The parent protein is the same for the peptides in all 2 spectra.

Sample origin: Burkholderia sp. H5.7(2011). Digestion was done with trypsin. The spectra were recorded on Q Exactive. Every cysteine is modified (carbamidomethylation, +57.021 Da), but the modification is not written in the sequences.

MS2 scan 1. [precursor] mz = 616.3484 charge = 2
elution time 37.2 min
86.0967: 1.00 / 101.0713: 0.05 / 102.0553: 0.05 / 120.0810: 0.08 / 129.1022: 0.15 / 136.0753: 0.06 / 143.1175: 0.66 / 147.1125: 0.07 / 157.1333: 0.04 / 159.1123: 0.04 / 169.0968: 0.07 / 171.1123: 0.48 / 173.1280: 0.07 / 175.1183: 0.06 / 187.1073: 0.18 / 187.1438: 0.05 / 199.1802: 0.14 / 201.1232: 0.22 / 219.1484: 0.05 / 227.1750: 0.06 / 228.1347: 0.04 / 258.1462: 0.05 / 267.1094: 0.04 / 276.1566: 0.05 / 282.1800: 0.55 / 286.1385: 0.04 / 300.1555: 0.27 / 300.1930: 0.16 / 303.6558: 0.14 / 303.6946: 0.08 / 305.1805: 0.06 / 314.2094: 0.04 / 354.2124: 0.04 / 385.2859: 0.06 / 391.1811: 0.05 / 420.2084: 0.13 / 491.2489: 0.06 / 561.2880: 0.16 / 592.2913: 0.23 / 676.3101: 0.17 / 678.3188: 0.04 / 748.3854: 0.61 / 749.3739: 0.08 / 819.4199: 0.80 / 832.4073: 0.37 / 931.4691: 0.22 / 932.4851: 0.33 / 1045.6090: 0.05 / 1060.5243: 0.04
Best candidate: VSLIAGVTADASK
Chance of being right: 0.99
Annotation: y1 = 147.11; y3 = 305.18; y4 = 420.21; y5 = 491.25; y6 = 592.29; y8 = 748.39; y9 = 819.42; y11 = 1045.61; b2 = 187.11; b3 = 300.19; y1-H2O = 129.10; b2-H2O = 169.10; b3-H2O = 282.18; a2 = 159.11; internal-SL-CO = 173.13; internal-LI-CO = 199.18; internal-SL = 201.12; internal-LI = 227.18; internal-AGV = 228.13; internal-GVT = 258.15; internal-SLI = 314.21; immonium L/I = 86.10
Probable co-eluting peptide: GLEVGVDGLDEK, charge 2, m/z 615.81; its peaks: b2 = 171.11; y2 = 276.16; b3 = 300.16; y3 = 391.18; y5 = 561.29; y6 = 676.31; y8 = 832.41; y9 = 931.47

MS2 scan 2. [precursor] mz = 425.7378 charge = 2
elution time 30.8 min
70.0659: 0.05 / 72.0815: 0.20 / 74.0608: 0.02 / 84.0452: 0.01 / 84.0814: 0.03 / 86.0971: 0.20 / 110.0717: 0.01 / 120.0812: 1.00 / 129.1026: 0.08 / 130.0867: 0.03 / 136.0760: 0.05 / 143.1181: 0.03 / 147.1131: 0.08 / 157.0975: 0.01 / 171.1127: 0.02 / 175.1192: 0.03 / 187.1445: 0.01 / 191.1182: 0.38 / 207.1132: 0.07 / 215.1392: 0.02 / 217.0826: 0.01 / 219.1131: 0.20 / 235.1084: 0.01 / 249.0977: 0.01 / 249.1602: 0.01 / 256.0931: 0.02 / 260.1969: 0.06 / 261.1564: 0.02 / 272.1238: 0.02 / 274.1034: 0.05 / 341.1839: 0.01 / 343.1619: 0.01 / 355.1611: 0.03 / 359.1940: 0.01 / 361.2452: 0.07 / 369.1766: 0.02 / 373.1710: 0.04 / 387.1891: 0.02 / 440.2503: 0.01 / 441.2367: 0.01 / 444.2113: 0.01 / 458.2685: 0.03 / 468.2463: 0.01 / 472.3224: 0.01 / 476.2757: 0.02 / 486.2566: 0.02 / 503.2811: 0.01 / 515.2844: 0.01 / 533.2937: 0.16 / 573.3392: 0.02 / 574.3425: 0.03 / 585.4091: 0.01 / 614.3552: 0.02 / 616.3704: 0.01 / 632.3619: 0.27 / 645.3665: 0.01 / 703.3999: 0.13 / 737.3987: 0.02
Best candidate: FAVGDTLK
Chance of being right: 0.99
Annotation: y1 = 147.11; y2 = 260.20; y3 = 361.25; y4 = 476.28; y5 = 533.29; y6 = 632.36; y7 = 703.40; b2 = 219.11; y1-H2O = 129.10; y1-NH3 = 130.09; y5-H2O = 515.28; y6-H2O = 614.36; a2 = 191.12; internal-AV-CO = 143.12; internal-VG = 157.10; internal-AV = 171.11; internal-TL-CO = 187.14; internal-TL = 215.14; internal-DT = 217.08; internal-GDT-H2O = 256.09; internal-VGD = 272.12; internal-GDT = 274.10; internal-AVGD = 343.16; internal-VGDT = 373.17; internal-GDTL = 387.19; immonium V = 72.08; immonium T = 74.06; immonium K-NH3 = 84.08; immonium L/I = 86.10; immonium F = 120.08

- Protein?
  Alanine--tRNA ligase (alaS, A0AB73G7I2, Burkholderia ubonensis).

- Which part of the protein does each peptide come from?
  FAVGDTLK (518-525), VSLIAGVTADASK (811-823).

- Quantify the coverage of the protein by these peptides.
  Of 874 residues, they cover 21 (2%).